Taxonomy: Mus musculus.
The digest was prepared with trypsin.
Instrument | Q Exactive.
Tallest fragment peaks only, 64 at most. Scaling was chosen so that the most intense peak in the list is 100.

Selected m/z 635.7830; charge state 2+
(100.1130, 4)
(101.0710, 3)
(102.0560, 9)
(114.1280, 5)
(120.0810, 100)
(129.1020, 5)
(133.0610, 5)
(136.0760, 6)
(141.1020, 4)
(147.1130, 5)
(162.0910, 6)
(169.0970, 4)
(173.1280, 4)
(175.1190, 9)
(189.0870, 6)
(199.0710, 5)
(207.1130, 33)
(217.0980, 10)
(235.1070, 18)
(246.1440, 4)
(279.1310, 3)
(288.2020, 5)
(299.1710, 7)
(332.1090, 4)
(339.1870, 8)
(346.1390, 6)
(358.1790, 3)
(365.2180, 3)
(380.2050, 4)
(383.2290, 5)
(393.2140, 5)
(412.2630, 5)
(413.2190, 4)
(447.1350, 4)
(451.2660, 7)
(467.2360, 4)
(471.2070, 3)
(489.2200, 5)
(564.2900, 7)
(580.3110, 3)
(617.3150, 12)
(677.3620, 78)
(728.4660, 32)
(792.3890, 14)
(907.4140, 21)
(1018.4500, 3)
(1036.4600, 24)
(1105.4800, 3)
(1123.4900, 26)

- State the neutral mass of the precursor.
  By the relation M = (m/z − 1.00728) × 2, M is 1269.551 Da.

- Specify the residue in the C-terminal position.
  That is arginine (R).

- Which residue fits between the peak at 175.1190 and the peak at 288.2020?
  The interval measures 113.0830 and matches leucine or isoleucine (L/I), residue mass 113.0841.

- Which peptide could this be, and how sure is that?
  FSEDDPEYLR, 0.99

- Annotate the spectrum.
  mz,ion
102.06,imm. E
120.08,imm. F
136.08,imm. Y
175.12,y1
207.11,a2
217.10,b2-H2O
235.11,b2
288.20,y2
332.11,internal-SED
339.19,y5(2+)
346.14,b3-H2O
447.14,internal-SEDD
451.27,y3
580.31,y4
677.36,y5
792.39,y6
907.41,y7
1018.45,y8-H2O
1036.46,y8
1105.48,y9-H2O
1123.49,y9

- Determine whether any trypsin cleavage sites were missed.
  Zero.

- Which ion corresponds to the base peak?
  For m/z 120.0810, the assignment is imm. F: the immonium ion of phenylalanine.

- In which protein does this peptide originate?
  Beta-adducin (Add2, Q9QYB8), residues 24 to 33.